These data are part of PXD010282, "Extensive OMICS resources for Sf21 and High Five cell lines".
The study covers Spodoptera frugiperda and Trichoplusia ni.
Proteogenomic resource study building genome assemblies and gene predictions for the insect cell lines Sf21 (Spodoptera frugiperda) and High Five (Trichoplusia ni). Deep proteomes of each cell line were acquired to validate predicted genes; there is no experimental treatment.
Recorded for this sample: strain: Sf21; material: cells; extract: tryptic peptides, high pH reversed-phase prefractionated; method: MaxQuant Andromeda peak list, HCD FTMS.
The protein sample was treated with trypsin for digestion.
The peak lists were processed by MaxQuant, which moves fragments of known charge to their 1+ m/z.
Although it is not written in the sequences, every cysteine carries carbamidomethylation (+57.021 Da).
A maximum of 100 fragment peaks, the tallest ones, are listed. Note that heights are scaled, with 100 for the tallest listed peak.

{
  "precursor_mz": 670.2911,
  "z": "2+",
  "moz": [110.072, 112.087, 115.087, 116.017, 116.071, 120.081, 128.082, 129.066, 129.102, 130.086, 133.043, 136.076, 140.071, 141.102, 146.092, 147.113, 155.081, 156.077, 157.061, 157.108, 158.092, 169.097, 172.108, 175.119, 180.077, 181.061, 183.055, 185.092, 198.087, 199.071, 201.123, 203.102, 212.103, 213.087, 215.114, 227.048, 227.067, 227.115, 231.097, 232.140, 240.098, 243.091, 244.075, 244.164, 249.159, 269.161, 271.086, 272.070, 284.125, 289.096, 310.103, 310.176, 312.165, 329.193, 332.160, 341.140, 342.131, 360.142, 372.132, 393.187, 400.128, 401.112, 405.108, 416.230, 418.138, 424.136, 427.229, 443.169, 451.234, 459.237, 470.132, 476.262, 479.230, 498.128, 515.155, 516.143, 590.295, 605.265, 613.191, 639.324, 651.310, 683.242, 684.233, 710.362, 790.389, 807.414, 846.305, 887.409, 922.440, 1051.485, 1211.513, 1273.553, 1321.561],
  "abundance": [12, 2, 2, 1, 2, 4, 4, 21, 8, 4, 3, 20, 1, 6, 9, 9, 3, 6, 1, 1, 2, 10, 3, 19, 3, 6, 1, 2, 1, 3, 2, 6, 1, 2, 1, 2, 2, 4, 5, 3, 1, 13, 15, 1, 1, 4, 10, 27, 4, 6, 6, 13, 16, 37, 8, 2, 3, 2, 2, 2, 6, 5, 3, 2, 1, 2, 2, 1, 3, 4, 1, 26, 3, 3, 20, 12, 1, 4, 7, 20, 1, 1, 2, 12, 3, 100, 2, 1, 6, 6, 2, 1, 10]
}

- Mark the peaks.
  175.12 (y1); 232.14 (y2); 329.19 (y3); 476.26 (y4); 639.32 (y5); 710.36 (y6); 807.41 (y7); 922.44 (y8); 1051.49 (y9); 1211.51 (y10); 289.10 (b2); 418.14 (b3); 157.11 (y1-H2O); 158.09 (y1-NH3); 215.11 (y2-NH3); 312.17 (y3-NH3); 459.24 (y4-NH3); 790.39 (y7-NH3); 271.09 (b2-H2O); 272.07 (b2-NH3); 400.13 (b3-H2O); 401.11 (b3-NH3); 515.16 (b4-H2O); 516.14 (b4-NH3); 613.19 (b5-NH3); 683.24 (b6-H2O); 684.23 (b6-NH3); 846.31 (b7-H2O); 141.10 (internal-PA-CO); 155.08 (internal-PG); 169.10 (internal-PA); 185.09 (internal-DP-CO); 213.09 (internal-DP); 284.13 (internal-DPA); 332.16 (internal-PAY); 342.13 (internal-EDP); 405.11 (internal-CED); 479.23 (internal-PAYF); 112.09 (imm. R-NH3); 120.08 (imm. F); 133.04 (imm. C(cam)); 136.08 (imm. Y)

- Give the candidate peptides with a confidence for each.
  QCEDPAYFPGR - 99%